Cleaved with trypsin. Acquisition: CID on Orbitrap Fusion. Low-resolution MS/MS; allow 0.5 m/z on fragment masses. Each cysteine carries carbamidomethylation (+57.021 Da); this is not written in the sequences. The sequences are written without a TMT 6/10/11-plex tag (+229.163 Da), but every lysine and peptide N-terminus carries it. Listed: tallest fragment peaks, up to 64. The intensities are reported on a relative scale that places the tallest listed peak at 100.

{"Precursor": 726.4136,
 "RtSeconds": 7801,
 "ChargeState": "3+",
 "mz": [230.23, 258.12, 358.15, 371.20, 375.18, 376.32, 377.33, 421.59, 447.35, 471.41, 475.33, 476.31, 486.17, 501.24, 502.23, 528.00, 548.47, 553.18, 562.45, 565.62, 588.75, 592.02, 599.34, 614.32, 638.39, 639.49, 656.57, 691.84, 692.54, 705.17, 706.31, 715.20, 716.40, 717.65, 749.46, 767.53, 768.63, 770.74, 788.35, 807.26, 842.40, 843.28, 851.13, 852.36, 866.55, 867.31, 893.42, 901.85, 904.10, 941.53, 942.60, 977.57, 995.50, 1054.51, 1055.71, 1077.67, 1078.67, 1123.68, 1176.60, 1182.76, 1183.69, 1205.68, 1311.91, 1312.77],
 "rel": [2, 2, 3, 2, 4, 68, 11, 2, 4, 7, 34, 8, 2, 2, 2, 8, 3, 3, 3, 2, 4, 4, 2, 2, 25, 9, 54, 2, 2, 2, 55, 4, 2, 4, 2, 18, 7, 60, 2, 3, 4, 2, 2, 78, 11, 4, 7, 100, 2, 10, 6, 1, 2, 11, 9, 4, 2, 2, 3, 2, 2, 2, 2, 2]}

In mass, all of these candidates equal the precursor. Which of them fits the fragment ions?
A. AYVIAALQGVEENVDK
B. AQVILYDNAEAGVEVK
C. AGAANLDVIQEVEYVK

C: AGAANLDVIQEVEYVK. Ion types: b and y; matched: 1 for A, 4 for B and 15 for C.

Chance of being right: 0.99
Marked peaks:
358.15,b2
376.32,y1
377.33,y1 isotope
471.41,b8^2+
475.33,y2
476.31,y2 isotope
528.00,b9^2+
562.45,y7^2+
592.02,b10^2+
614.32,b5
638.39,y3
639.49,y3 isotope
656.57,b11^2+
706.31,b12^2+
749.46,y4-H2O
767.53,y4
768.63,y4 isotope
770.74,b13^2+
842.40,b7
843.28,b7 isotope
852.36,b14^2+
866.55,y5
901.85,b15^2+
941.53,b8
942.60,b8 isotope
995.50,y6
1054.51,b9
1055.71,b9 isotope
1182.76,b10